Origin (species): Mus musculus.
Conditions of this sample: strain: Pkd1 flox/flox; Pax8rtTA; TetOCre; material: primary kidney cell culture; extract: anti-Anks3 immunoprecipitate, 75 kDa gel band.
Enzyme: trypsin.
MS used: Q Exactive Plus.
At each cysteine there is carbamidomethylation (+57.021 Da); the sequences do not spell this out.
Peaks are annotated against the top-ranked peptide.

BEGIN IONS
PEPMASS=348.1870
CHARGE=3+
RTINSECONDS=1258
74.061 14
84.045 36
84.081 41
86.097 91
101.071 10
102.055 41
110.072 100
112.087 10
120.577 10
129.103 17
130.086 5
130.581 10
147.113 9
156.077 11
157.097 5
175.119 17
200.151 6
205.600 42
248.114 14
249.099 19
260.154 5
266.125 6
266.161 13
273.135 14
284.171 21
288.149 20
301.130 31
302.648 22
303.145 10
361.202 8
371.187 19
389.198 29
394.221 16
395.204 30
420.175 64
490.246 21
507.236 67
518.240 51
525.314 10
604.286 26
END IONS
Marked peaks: y1 147.113, y1(2+) 74.061, y2 284.171, y4 525.314, b2 288.149, b3 389.198, b4 518.240, y1-H2O 129.103, y1-NH3 130.086, y2-H2O 266.161, y3-H2O 394.221, y3-NH3 395.204, b3-H2O 371.187, a2 260.154, a3 361.202, a4 490.246, internal QH 266.125, immonium E-H2O 84.045, immonium K-NH3 84.081, immonium L/I 86.097, immonium Q 101.071, immonium E 102.055, immonium H 110.072, immonium R-NH3 112.087
Proposed peptide: RMTEIQHK
Certainty: 99%
PTMs: none | Molecular formula: C43H75N15O13S | Calculated monoisotopic mass: 1041.5389 Da | Mass error: +0.2 ppm | Share of listed intensity explained: 63% | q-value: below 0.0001 | Taxon: Mus musculus | Measured neutral mass: 1041.539 Da | Stretches of unproven order: R1-M2, I5-Q6